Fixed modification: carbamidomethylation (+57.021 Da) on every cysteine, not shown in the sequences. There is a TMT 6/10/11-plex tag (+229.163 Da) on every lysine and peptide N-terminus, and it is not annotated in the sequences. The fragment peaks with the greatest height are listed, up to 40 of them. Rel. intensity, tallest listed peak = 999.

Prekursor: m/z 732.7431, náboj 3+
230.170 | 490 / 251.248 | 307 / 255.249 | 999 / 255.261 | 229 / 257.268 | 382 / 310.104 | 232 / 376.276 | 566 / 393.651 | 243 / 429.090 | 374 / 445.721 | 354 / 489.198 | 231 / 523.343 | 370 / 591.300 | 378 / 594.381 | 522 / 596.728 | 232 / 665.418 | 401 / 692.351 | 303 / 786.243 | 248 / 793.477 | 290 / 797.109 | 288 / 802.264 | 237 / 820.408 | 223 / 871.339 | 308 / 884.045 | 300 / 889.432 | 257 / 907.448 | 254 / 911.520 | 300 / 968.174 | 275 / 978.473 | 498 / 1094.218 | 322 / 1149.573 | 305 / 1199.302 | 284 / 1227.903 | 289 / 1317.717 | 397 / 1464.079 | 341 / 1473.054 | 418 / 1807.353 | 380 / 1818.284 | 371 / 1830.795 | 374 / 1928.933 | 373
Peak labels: y1+ at 376.276, y2+ at 523.343, y3+ at 594.381, y4+ at 665.418, y5+ at 793.477, b3+ at 591.300, b4+ at 692.351, b5+ at 820.408, b6+ at 907.448, b7+ at 978.473, b6-H2O+ at 889.432, intact tag at 230.170
Best candidate: TMETQSALGAALQAAFK
Certainty: 0.99
Other contenders: none found
Mods: only the fixed ones
Molecular formula: C91[13C]8H164N22[15N]2O29S
Monoisotopic mass: 2195.2026 Da
Error: +2.2 ppm
Matched intensity: 33%
Backbone bonds with an ion: 10 of 16
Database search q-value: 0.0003
Observed mass: 2195.207 Da
Residues the ladder does not order: T1-E3, L8-L12

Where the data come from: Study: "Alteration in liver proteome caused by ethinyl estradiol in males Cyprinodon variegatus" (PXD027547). The origin of the sample is Cyprinodon variegatus. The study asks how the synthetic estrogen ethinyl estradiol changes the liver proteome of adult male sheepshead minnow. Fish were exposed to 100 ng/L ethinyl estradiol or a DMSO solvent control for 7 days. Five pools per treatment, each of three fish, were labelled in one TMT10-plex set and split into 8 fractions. Recorded for this sample: run type: fraction series; material: liver; sex: male; TMT mix: 5 ethinyl estradiol 100 ng/L pools and 5 solvent control (DMSO) pools; time: 7 days exposure. Proteolysis was carried out with trypsin. Acquisition was done on LTQ Orbitrap Elite.